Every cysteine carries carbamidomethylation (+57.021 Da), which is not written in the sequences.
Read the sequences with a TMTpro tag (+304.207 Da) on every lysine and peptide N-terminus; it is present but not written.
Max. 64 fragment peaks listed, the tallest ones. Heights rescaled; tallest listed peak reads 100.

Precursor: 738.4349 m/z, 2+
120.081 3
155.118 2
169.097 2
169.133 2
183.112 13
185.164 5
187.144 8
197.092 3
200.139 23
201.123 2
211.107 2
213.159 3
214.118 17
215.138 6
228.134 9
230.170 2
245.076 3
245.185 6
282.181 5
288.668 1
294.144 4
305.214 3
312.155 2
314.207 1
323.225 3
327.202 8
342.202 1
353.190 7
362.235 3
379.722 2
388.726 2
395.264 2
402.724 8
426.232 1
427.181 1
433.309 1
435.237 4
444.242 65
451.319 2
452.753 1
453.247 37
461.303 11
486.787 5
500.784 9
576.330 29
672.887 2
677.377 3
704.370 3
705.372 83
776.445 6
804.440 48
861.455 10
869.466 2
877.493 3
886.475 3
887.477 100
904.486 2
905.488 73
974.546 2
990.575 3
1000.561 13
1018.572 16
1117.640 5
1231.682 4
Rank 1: GVDEVTIVNIL - 99%
PTMs: only the fixed ones
Chemical formula: C60[13C]7H115N13[15N]2O21
Monoisotopic mass: 1474.8568 Da
Cleavages seen: 9 of 10
Protein: Annexin A2 (ANXA2, P07355)
Residues: 50-60
Peptide ends: one end was not made by the enzyme
Ions assigned:
120.081 3 ?
155.118 2 ?
169.097 2 ?
169.133 2 ?
183.112 13 internal-VT-H2O
185.164 5 internal-IV-CO
187.144 8 internal-TI-CO
197.092 3 ?
200.139 23 internal-NI-CO
201.123 2 internal-VT
211.107 2 ?
213.159 3 internal-IV
214.118 17 internal-VN
215.138 6 internal-TI
228.134 9 internal-NI
230.170 2 ?
245.076 3 internal-DE
245.185 6 y2
282.181 5 ?
288.668 1 ?
294.144 4 ?
305.214 3 whole tag
312.155 2 ?
314.207 1 internal-VTI
323.225 3 ?
327.202 8 internal-IVN
342.202 1 y3-NH3
353.190 7 ?
362.235 3 b1
379.722 2 ?
388.726 2 ?
395.264 2 ?
402.724 8 ?
426.232 1 ?
427.181 1 ?
433.309 1 a2
435.237 4 ?
444.242 65 ?
451.319 2 ?
452.753 1 ?
453.247 37 ?
461.303 11 b2
486.787 5 ?
500.784 9 ?
576.330 29 b3
672.887 2 ?
677.377 3 a4
704.370 3 ?
705.372 83 b4
776.445 6 a5
804.440 48 b5
861.455 10 ?
869.466 2 ?
877.493 3 a6
886.475 3 ?
887.477 100 b6-H2O
904.486 2 ?
905.488 73 b6
974.546 2 ?
990.575 3 a7
1000.561 13 b7-H2O
1018.572 16 b7
1117.640 5 b8
1231.682 4 b9

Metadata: Taxonomy: Homo sapiens. Proteins were digested with trypsin. The spectra come from Orbitrap Exploris 480, and fragmentation was by HCD.